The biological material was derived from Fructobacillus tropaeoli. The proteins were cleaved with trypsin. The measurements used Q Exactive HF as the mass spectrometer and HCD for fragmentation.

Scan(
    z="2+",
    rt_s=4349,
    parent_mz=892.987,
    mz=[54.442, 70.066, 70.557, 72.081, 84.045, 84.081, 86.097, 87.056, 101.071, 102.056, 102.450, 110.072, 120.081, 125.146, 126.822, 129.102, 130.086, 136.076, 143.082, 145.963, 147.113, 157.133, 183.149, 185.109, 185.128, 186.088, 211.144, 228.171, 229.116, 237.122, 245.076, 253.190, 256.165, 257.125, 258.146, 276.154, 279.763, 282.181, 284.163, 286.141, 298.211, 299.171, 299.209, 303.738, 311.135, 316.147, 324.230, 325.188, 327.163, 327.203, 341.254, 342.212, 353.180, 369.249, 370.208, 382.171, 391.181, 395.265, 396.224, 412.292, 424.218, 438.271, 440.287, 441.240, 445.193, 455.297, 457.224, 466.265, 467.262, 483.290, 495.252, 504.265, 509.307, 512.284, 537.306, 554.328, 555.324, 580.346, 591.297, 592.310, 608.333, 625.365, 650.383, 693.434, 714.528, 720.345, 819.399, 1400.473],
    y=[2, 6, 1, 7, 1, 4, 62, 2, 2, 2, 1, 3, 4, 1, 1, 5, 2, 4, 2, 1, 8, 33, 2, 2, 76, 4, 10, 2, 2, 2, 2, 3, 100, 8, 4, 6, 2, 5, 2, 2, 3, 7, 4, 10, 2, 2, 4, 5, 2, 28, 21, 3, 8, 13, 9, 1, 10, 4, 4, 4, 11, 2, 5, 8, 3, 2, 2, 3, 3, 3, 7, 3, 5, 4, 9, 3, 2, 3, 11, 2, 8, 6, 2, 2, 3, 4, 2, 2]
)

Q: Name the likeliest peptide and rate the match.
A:
#1 LAAIANALLDVESLDEK (near certain, 99%)

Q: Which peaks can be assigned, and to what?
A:
V immonium 72.081
E-18 immonium 84.045
K-17 immonium 84.081
L/I immonium 86.097
N immonium 87.056
E immonium 102.056
y1-18 129.102
y1-17 130.086
int(AA) 143.082
y1 147.113
a2 157.133
b2 185.128
int(AN) 186.088
a3 228.171
int(LD) 229.116
int(DE) 245.076
b3 256.165
int(ANA) 257.125
y2-18 258.146
y2 276.154
int(ALL) 298.211
int(IAN) 299.171
int(VES) 316.147
int(AAIA) 327.203
a4 341.254
b4 369.249
int(AIAN) 370.208
y3 391.181
a5 412.292
b5 440.287
int(ESLD) 445.193
y4 504.265
b6-17 537.306
b6 554.328
y5 591.297
b7-17 608.333
b7 625.365
y6 720.345
y7 819.399

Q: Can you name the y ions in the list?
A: y1, y2, y3, y4, y5, y6 and y7.

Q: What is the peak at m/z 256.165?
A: At m/z 256.165: b3, corresponding to the first 3 residues (LAA), charge 1+.

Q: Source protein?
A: ATP-dependent zinc metalloprotease FtsH (ftsH, A0ABN9YVI6), residues 604 to 620.